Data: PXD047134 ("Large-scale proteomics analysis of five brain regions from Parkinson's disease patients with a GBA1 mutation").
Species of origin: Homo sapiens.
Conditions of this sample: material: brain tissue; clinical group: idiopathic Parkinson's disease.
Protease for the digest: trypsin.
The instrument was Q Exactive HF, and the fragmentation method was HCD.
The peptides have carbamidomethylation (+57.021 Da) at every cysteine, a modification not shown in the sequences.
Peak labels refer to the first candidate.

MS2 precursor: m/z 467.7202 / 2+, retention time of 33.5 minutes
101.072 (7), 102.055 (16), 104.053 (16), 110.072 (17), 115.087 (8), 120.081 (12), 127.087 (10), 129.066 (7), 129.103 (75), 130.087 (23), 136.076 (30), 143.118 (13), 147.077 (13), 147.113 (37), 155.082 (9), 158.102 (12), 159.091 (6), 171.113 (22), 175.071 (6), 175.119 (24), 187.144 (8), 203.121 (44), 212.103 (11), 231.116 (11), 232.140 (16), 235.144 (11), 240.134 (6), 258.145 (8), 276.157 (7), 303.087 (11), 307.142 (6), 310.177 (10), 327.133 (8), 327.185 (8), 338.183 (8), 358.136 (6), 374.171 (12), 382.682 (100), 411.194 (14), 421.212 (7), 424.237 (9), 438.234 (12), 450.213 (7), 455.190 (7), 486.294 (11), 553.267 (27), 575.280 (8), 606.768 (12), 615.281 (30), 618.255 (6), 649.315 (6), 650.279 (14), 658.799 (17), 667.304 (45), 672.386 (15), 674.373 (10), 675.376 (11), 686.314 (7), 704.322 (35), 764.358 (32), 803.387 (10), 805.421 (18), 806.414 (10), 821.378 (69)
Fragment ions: immonium E = 102.055, immonium M = 104.053, y1 = 175.119, a2 = 203.121, b2 = 231.116, y2 = 232.140, y5 = 575.280, y6-H2O = 686.314, y6 = 704.322, y7 = 803.387
Putative peptide: MVEEVDGR
Conf.: confident
Molecular formula: C37H63N11O15S; Monoisotopic mass: 933.4226 Da; Error: +3.5 ppm; Bond coverage: 5 of 7; Source protein: Receptor-type tyrosine-protein phosphatase delta (PTPRD, P23468); Protein positions: 1059-1066; Precursor neutral mass: 933.426 Da; Residues the ladder does not order: E4-D6
Probably mixed in: LGPNDQYK, 2+, precursor 467.74. Ions: y1 = 147.113, b2 = 171.113, y2 = 310.177, y3 = 438.234, y5 = 667.304, y6 = 764.358, y7 = 821.378